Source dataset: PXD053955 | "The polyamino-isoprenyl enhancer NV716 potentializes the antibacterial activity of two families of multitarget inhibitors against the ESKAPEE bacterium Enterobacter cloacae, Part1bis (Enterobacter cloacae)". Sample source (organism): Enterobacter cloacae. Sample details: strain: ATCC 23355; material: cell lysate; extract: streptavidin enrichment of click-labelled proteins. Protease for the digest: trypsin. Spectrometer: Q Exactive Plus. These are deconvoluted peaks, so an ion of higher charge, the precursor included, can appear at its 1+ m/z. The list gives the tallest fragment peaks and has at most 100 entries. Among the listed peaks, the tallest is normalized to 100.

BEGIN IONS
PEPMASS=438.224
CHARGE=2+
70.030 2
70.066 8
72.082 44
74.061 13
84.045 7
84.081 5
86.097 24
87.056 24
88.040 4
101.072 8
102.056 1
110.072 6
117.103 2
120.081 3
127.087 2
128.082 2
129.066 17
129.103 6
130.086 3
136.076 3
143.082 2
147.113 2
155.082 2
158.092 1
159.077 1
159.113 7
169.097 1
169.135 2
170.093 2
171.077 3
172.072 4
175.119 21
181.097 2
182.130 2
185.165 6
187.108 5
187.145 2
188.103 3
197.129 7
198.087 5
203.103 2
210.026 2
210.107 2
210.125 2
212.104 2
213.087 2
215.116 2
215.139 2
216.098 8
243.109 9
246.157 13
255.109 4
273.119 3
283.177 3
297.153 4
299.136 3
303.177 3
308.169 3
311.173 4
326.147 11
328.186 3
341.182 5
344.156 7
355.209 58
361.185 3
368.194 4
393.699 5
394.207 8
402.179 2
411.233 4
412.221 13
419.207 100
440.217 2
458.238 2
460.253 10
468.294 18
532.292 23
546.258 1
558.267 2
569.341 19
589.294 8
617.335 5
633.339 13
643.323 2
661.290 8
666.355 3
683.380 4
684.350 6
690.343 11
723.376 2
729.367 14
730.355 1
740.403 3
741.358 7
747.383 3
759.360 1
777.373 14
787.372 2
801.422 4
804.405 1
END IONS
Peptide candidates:
#1 AGNTLPM[+15.9949]R, 99%
Molecular formula: C35H62N12O12S; Theoretical neutral mass: 874.4331 Da; Share of listed intensity explained: 57%; Bonds covered: 6 of 7; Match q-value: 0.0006; Protein: Large ribosomal subunit protein uL2 (rplB, A0AA42R262); Species: Enterobacter cloacae; Observed mass: 874.433 Da
Peak annotations:
| m/z | ion |
|---|---|
| 175.12 | y1 |
| 419.21 | y3 |
| 532.29 | y4 |
| 633.34 | y5 |
| 747.38 | y6 |
| 804.41 | y7 |
| 129.07 | b2 |
| 243.11 | b3 |
| 344.16 | b4 |
| 158.09 | y1-NH3 |
| 355.21 | y3-CH4SO |
| 402.18 | y3-NH3 |
| 468.29 | y4-CH4SO |
| 569.34 | y5-CH4SO |
| 308.17 | y5-H2O^2+ |
| 683.38 | y6-CH4SO |
| 729.37 | y6-H2O |
| 730.36 | y6-NH3 |
| 740.40 | y7-CH4SO |
| 787.37 | y7-NH3 |
| 393.70 | y7-H2O^2+ |
| 326.15 | b4-H2O |
| 440.22 | b5-NH3 |
| 101.07 | a2 |
| 215.12 | a3 |
| 255.11 | internal GNT-H2O |
| 273.12 | internal GNT |
| 70.07 | immonium P |
| 74.06 | immonium T |
| 86.10 | immonium L/I |
| 87.06 | immonium N |